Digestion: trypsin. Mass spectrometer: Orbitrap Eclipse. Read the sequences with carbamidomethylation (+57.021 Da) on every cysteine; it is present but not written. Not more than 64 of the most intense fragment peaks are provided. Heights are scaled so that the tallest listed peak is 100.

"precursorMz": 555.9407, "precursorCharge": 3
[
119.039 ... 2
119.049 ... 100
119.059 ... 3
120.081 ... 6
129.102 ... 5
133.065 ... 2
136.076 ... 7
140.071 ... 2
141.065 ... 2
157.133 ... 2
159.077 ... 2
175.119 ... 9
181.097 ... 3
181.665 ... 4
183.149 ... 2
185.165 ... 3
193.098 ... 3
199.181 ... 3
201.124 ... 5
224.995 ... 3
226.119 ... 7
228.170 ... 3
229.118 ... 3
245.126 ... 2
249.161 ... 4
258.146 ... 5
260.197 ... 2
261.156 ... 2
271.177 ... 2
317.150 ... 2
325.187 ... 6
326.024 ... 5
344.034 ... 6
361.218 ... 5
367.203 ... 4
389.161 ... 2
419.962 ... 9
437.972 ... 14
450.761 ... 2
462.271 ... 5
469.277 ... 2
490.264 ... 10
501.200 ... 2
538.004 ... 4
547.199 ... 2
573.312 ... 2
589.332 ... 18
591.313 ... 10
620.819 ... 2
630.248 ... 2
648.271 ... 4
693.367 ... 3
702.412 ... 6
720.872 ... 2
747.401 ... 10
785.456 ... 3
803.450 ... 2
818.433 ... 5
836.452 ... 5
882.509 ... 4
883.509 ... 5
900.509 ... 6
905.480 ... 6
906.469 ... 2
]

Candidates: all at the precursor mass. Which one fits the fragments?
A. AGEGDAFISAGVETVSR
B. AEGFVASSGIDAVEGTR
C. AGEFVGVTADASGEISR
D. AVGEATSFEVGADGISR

Best fit: A
b and y ions that find a matching peak: 9 for A, 1 for B, 1 for C and 1 for D.

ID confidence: almost certain, 99%
Marked peaks:
175.119	y(1)
361.218	y(3)
462.271	y(4)
591.313	y(5)
747.401	y(7)
818.433	y(8)
905.480	y(9)
501.200	b(6)
648.271	b(7)
245.126	y(2)-NH3
573.312	y(5)-H2O
630.248	b(7)-H2O
120.081	immonium F